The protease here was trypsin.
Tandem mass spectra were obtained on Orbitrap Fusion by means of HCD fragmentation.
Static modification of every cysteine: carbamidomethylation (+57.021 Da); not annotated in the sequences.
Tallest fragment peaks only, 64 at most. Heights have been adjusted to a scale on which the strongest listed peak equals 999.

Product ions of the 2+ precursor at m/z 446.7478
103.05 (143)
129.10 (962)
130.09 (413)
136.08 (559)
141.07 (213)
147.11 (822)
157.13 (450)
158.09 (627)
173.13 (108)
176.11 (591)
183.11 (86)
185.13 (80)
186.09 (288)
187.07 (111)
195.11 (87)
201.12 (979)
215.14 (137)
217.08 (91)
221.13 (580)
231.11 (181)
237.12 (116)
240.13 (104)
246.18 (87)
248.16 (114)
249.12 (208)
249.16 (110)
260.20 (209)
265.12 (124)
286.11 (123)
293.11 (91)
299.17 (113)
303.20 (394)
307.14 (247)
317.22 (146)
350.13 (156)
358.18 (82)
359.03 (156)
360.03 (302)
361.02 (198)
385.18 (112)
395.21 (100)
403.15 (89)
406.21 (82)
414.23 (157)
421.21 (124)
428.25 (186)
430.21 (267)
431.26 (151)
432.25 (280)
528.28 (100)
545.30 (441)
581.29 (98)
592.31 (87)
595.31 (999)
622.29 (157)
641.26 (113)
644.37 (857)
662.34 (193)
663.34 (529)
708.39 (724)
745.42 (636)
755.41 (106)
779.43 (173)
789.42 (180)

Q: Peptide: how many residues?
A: Number of residues: 8.

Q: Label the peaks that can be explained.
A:
y1	147.11
y2	260.20
y3	317.22
y4	431.26
y5	545.30
y6	644.37
y7	745.42
b2	249.12
y1-18	129.10
y1-17	130.09
y4-17	414.23
y5-17	528.28
b2-18	231.11
a2	221.13
internal NNG	286.11
internal VNNG	385.18

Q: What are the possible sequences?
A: FTVNNGIK, probability 0.99
Probable co-eluting peptide: NALYEGVK, 2+, precursor 447.24. Ions: b2 186.09, y2 246.18, b3 299.17, y3 303.20, y4 432.25, y5 595.31, y6 708.39, y7 779.43